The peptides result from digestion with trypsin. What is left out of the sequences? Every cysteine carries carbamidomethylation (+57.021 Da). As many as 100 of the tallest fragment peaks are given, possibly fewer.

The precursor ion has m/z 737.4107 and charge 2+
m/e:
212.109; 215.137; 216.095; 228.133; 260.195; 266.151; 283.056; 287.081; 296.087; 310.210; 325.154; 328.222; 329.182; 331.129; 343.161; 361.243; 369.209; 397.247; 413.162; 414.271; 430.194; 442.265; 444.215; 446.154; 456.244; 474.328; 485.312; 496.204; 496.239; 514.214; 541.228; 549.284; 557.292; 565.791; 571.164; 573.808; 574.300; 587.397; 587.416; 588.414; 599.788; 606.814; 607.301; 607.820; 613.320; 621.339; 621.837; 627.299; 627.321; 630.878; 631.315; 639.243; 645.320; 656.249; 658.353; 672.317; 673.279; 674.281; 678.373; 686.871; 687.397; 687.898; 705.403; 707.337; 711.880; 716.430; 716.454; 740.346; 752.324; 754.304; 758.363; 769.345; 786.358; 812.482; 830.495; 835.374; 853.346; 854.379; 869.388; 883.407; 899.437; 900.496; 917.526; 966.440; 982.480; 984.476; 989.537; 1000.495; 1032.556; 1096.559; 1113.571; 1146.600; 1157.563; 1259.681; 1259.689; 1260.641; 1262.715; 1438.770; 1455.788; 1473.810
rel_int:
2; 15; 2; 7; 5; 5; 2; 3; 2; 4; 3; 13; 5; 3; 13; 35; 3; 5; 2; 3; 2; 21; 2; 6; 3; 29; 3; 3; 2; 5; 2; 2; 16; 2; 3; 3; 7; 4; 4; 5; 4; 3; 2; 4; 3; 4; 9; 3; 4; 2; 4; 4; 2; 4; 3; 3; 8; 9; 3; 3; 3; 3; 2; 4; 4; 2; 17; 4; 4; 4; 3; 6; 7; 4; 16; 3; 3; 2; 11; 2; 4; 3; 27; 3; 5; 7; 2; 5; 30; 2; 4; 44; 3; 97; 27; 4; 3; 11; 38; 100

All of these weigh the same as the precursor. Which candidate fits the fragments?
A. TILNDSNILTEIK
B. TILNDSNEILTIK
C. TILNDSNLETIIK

B: TILNDSNEILTIK.

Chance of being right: 99%
Peak labels: 1473.810 [p+]; 1259.681 [y11+]; 1146.600 [y10+]; 361.243 [y3+]; 1032.556 [y9+]; 474.328 [y4+]; 917.526 [y8+]; 442.265 [b4+]; 716.454 [y6+]; 557.292 [b5+]; 830.495 [y7+]; 215.137 [b2+]; 328.222 [b3+]; 343.161 [internal LND]; 869.388 [b8-H2O+]; 621.837 [y11-NH3++]; 228.133 [internal LN]; 446.154 [internal DSNE]; 982.480 [b9-H2O+]; 260.195 [y2+]; 1000.495 [b9+]; 740.346 [b7-H2O+]; 310.210 [b3-H2O+]; 587.416 [y5+]; 621.339 [y11-H2O++]; 1113.571 [b10+]; 812.482 [y7-H2O+]; 900.496 [y8-NH3+]; 758.363 [b7+]; 678.373 [y12-NH3++]; 573.808 [y10++]; 456.244 [internal ILND]; 627.299 [b6-NH3+]; 414.271 [a4+]; 430.194 [internal LNDS]; 1096.559 [b10-NH3+]